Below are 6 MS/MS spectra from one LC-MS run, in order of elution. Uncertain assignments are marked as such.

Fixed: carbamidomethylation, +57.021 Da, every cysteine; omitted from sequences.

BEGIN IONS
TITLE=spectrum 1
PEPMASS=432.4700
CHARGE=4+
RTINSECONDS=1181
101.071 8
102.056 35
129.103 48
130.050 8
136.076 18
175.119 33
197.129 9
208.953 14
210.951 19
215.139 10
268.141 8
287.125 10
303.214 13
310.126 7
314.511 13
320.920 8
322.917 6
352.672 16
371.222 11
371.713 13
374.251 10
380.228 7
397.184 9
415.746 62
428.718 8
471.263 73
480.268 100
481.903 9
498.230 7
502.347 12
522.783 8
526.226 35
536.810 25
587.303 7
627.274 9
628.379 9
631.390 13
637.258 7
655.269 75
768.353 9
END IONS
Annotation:
480.268,y8++
655.269,b5
471.263,y8-H2O++
415.746,y7++
102.056,imm(E)
526.226,b4
175.119,y1
536.810,y9++
631.390,y5
303.214,y2
371.713,y6-NH3++
502.347,y4
371.222,y6-H2O++
374.251,y3
768.353,b6
397.184,b3
627.274,a5
101.071,imm(Q)
268.141,b2
380.228,y6++
498.230,a4
637.258,b5-H2O
Candidate peptides:
- (-17.03)-QREEEIEAQEKAKR, probability 90%
Theoretical neutral mass: 1725.8646 Da

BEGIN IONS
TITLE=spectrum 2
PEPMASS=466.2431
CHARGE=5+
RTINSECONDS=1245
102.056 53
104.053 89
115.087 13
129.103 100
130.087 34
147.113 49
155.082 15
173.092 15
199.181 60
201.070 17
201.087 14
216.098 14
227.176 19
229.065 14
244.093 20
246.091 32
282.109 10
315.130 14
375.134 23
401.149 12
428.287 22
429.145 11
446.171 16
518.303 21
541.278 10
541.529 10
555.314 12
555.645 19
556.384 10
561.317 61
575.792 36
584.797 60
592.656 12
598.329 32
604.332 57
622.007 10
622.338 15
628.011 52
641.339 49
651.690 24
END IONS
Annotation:
129.103,y1-H2O
104.053,imm(M)
561.317,y14+++
604.332,y15+++
102.056,imm(E)
628.011,y16+++
147.113,y1
130.087,y1-NH3
246.091,b2
651.690,y17+++
375.134,b3
428.287,y4
518.303,y13+++
244.093,internal NE
446.171,b4
173.092,internal EA-CO
201.087,internal EA
216.098,internal NE-CO
229.065,b2-NH3
315.130,internal NEA
429.145,b4-NH3
556.384,y5
Candidate peptides:
- MNEAAEEDRQLNNQKKPALK, probability 90%
Theoretical neutral mass: 2326.1699 Da

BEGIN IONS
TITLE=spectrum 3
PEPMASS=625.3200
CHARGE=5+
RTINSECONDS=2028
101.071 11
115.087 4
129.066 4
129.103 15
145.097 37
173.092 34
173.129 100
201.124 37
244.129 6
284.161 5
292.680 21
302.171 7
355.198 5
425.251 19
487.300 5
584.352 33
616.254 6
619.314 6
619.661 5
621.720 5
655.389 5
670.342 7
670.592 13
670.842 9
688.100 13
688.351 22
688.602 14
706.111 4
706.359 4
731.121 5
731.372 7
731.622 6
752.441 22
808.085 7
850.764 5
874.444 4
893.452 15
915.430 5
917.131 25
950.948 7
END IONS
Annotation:
173.129,a2
201.124,b2
145.097,internal TA-CO
173.092,internal TA
584.352,y5
917.131,y26+++
752.441,y7
292.680,y5++
425.251,y8++
893.452,b17++
101.071,imm(Q)
302.171,b3
244.129,internal TAA
619.314,y12++
355.198,b4-H2O
621.720,parent-NH3^5
850.764,y23+++
284.161,b3-H2O
655.389,y6
487.300,y4
874.444,y24+++
129.066,internal AG
Candidate peptides:
- TVTAAGAENIQQKTDEKVDESGPPAPSKPR isolated at M+1, probability 60%
- TVTAAGAEN(+0.98)IQQKTDEKVDESGPPAPSKPR, probability 15%
- TVTAAGAENIQ(+0.98)QKTDEKVDESGPPAPSKPR, probability 10%
- TVTAAGAENIQQ(+0.98)KTDEKVDESGPPAPSKPR, probability 10%

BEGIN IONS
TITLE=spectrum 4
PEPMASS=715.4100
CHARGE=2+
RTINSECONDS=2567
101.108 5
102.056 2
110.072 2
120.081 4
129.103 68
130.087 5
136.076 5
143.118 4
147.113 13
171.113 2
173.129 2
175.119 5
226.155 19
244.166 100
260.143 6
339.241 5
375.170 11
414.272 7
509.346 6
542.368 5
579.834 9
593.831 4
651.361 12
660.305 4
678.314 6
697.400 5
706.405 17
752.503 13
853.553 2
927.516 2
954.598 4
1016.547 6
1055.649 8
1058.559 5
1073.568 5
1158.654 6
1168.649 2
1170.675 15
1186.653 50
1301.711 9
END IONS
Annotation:
244.166,y2
129.103,y1-H2O
1186.653,b11
226.155,y2-H2O
706.405,parent-H2O++
1170.675,y11
147.113,y1
752.503,y7
651.361,y12++
375.170,b3
1301.711,y12
1055.649,y10
414.272,y4
1016.547,b9
678.314,b6
260.143,b2
509.346,internal PLKGI
1158.654,a11
101.108,a1
130.087,y1-NH3
339.241,y3-H2O
542.368,y5
1073.568,b10
593.831,b11++
954.598,y9
660.305,b6-H2O
143.118,internal GI-CO
853.553,y8
1168.649,b11-H2O
171.113,internal GI
Candidate peptides:
- KMDTTTPLKGIPK, probability 99%
Theoretical neutral mass: 1428.8010 Da

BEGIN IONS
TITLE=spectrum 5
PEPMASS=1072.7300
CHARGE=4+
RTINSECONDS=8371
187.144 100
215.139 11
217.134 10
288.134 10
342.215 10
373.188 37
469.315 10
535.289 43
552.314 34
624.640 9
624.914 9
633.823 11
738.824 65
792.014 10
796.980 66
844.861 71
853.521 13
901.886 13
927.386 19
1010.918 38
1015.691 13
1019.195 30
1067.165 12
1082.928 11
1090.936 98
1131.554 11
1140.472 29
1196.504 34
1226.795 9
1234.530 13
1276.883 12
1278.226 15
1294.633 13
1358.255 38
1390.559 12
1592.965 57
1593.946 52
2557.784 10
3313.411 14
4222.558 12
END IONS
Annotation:
187.144,a2
1090.936,y18++
844.861,y14++
738.824,y12++
1010.918,y17++
1358.255,y34+++
373.188,internal PFQ
1196.504,y30+++
1140.472,y19++
901.886,y15++
1276.883,y32+++
215.139,b2
288.134,internal TW
Candidate peptides:
- TLPFQLSSVEKDYPDTWVCSMNPDPEQDRCEASEQK isolated at M+1, probability 90%
Theoretical neutral mass: 4285.8878 Da

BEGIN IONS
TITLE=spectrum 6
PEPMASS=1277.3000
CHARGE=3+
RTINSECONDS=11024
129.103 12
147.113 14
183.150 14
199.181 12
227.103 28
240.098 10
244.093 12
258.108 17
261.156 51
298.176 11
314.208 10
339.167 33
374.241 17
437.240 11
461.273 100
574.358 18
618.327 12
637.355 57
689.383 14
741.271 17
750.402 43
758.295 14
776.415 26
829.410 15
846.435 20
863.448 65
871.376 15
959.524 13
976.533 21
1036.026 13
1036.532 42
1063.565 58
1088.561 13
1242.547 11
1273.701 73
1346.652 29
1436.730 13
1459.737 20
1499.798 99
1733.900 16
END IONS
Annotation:
461.273,y4
1499.798,y14
1273.701,y12
863.448,y8
1063.565,y10
637.355,y12++
261.156,y2
750.402,y14++
1346.652,b12
227.103,internal EP
776.415,y7
976.533,y9
1459.737,b13
846.435,b8
574.358,y5
258.108,internal QE
374.241,y3
829.410,b8-NH3
147.113,y1
689.383,y6
1088.561,b10
959.524,b9
199.181,a2
244.093,internal EN
129.103,y1-H2O
437.240,internal PEPL
298.176,internal PLS
240.098,internal QE-H2O
314.208,b3
Candidate peptides:
- LLSAAENFLEEEIIQEQENEPEPLSLSSDISLNK isolated at M+1, probability 35%
- LLSAAENFLEEEIIQEQEN(+0.98)EPEPLSLSSDISLNK, probability 25%
- LLSAAENFLEEEIIQEQ(+0.98)ENEPEPLSLSSDISLNK, probability 15%
- LLSAAENFLEEEIIQ(+0.98)EQENEPEPLSLSSDISLNK, probability 15%

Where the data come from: Origin (species): Homo sapiens. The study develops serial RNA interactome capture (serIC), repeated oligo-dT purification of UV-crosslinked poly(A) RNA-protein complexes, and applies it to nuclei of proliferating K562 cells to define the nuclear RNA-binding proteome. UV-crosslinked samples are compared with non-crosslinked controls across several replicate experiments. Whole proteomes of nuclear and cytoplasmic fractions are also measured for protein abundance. Sample details: strain: K562; material: cytoplasmic fraction; extract: total protein; method: nanoLC-MS/MS Q Exactive Plus, data-dependent. Proteolysis was carried out with trypsin. The fragmentation method was HCD.